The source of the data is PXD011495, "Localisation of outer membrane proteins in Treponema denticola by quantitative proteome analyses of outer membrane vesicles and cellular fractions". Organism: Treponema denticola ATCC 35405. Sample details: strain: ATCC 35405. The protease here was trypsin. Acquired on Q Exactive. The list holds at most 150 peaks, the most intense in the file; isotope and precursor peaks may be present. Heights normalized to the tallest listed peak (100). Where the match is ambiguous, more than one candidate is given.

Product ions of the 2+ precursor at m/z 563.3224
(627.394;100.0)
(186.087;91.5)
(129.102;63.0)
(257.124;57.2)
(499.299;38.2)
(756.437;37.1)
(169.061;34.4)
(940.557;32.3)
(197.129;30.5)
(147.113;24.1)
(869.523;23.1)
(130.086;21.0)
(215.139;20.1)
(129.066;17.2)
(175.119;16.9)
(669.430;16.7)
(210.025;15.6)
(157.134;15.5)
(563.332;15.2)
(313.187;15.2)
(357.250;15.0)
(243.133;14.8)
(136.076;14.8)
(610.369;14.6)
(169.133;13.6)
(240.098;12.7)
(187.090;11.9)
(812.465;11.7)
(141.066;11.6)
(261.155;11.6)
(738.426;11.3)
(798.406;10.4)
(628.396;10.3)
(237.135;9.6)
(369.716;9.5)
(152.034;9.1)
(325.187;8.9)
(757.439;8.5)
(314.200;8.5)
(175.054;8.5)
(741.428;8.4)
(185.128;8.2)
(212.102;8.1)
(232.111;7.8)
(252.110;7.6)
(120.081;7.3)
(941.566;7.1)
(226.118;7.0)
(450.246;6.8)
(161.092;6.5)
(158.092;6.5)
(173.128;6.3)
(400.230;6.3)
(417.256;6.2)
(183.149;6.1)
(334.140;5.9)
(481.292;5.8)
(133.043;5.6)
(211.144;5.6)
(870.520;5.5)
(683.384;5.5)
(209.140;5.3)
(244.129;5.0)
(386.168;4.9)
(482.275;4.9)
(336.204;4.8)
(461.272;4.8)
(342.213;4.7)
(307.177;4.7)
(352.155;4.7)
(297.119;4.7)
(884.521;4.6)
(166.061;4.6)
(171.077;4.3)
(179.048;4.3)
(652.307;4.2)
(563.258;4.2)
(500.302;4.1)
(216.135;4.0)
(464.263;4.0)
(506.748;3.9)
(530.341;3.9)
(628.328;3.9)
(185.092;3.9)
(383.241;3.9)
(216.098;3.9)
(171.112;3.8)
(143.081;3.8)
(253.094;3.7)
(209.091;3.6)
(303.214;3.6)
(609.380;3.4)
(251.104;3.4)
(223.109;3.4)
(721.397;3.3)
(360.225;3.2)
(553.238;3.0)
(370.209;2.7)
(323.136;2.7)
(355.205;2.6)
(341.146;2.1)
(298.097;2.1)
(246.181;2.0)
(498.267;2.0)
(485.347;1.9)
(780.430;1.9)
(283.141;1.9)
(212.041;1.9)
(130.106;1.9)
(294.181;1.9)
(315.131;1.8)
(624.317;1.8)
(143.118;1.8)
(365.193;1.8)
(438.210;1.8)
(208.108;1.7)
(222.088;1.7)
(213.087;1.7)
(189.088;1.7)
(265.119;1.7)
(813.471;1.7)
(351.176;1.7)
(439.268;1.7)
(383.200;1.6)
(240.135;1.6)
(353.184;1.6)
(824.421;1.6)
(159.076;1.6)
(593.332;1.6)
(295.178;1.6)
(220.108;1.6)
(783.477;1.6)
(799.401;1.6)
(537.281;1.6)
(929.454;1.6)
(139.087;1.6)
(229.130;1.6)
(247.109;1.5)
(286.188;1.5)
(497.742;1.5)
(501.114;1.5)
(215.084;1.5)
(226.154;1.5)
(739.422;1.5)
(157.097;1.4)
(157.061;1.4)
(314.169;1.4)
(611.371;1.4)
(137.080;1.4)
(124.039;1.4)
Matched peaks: y1 +K = 147.113, y2 +R = 303.214, y3 +N = 417.256, y4 +L = 530.341, y5 +P = 627.394, y5 2+ = 314.200, y6 +E = 756.437, y7 +I = 869.523, y8 +A = 940.557, b2 +GQ = 186.087, b3 +A = 257.124, b4 +I = 370.209, y1-H2O = 129.102, y1-NH3 = 130.086, y2-NH3 = 286.188, y3-NH3 = 400.230, y5-NH3 = 610.369, y6-H2O = 738.426, y6-H2O 2+ = 369.716, b2-NH3 = 169.061, b3-NH3 = 240.098, b4-NH3 = 353.184, a2 = 158.092, a3 = 229.130, a4 = 342.213, int(AI-CO) = 157.134, int(PL-CO) = 183.149, int(AI) = 185.128, int(PL) = 211.144, int(IE-CO) = 215.139, int(IE) = 243.133, int(QAI) = 313.187, int(AIE) = 314.169, int(PLN) = 325.187, int(PLNR) = 481.292, y1-H2O 13C = 130.106, b2 13C = 187.090, y5-NH3 13C = 611.371, y5 13C = 628.396, y6 13C = 757.439, y7 13C = 870.520, y8 13C = 941.566
Candidate peptides:
1. GQAIEPLNRK (0.99)
Molecular formula: C48H84N16O15
Calculated monoisotopic mass: 1124.6302 Da
Explained intensity: 56%
Bonds covered: 8 of 9
Protein: thymidine phosphorylase (pdp, Q73KM6)
Residues: 15-24